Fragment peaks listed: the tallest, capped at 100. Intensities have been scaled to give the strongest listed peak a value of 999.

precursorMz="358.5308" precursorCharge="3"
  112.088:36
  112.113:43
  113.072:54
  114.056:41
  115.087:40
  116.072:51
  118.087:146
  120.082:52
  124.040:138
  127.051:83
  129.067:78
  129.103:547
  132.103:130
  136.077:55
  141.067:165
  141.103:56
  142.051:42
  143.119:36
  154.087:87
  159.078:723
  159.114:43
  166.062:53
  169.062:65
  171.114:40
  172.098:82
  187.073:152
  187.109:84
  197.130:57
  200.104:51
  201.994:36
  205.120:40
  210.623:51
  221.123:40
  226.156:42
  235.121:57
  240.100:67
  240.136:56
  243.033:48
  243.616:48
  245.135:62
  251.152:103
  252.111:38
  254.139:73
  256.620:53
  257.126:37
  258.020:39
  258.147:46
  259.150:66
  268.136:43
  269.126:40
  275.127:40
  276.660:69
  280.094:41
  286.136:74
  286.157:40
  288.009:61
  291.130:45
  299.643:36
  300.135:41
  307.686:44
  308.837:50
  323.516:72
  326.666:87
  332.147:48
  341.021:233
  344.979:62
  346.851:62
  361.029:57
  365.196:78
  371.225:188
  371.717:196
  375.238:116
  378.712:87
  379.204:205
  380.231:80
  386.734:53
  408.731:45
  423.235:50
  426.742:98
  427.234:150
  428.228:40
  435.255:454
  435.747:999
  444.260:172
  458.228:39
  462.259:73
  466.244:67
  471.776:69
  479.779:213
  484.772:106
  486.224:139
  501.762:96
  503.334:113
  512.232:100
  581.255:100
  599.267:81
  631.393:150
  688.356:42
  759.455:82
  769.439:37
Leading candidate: DAQQQKRSI
Chance of being right: 99%
PTMs: none
Matched intensity: 40%
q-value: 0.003
Residues whose order the peaks leave open: none
Assignments: [(132.10, "y1"), (375.24, "y3"), (503.33, "y4"), (631.39, "y5"), (759.46, "y6"), (380.23, "y6^2"), (444.26, "y7^2"), (479.78, "y8^2"), (187.07, "b2"), (428.23, "b7^2"), (307.69, "y5-NH3^2"), (371.23, "y6-H2O^2"), (371.72, "y6-NH3^2"), (435.26, "y7-H2O^2"), (435.75, "y7-NH3^2"), (169.06, "b2-H2O"), (159.08, "a2"), (112.09, "immonium R-NH3")]

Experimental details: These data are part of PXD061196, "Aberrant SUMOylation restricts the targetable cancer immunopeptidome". organism=Homo sapiens. Sample conditions: strain: Karpas-1106P; material: cells (cell line); health: primary mediastinal large B-cell lymphoma; extract: HLA class-I bound peptides (W6/32 immunopurification). The spectra come from peptides that were not subjected to protease digestion. The fragmentation method was HCD, and the measurements were made on Q Exactive.